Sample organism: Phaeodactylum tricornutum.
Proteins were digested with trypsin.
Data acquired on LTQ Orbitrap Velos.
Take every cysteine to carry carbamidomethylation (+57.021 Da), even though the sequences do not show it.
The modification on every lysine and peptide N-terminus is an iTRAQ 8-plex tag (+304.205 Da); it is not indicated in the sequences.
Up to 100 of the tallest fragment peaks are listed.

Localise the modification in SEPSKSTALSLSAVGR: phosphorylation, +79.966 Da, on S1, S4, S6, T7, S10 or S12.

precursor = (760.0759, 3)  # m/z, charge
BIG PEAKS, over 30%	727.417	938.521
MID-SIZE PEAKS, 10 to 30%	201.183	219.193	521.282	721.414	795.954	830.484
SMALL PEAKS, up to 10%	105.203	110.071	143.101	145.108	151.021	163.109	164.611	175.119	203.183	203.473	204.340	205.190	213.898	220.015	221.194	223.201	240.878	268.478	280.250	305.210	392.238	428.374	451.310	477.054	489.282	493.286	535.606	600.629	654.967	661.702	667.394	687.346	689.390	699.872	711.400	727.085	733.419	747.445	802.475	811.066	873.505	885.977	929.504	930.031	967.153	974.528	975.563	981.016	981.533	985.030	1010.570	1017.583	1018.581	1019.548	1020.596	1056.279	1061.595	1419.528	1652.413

y12++ at 747.445 and y11 at 1061.595 will fit S4 but will not fit S6. S4, not S1, is consistent with b1 at 392.238 and b2 at 521.282. The ions y12++ at 747.445 and y11 at 1061.595 fit S4 and not T7. The modification is on S4: SEPS(ph)KSTALSLSAVGR.

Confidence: 98%
Fragment annotation: 727.417 -> precursor-H3PO4+++; 521.282 -> b2; 830.484 -> y14-H3PO4++; 689.390 -> y7; 175.119 -> y1; 1061.595 -> y11; 802.475 -> y8; 747.445 -> y12++; 974.528 -> b13++; 873.505 -> y9; 489.282 -> y5; 392.238 -> b1; 493.286 -> a2; 305.210 -> cleaved tag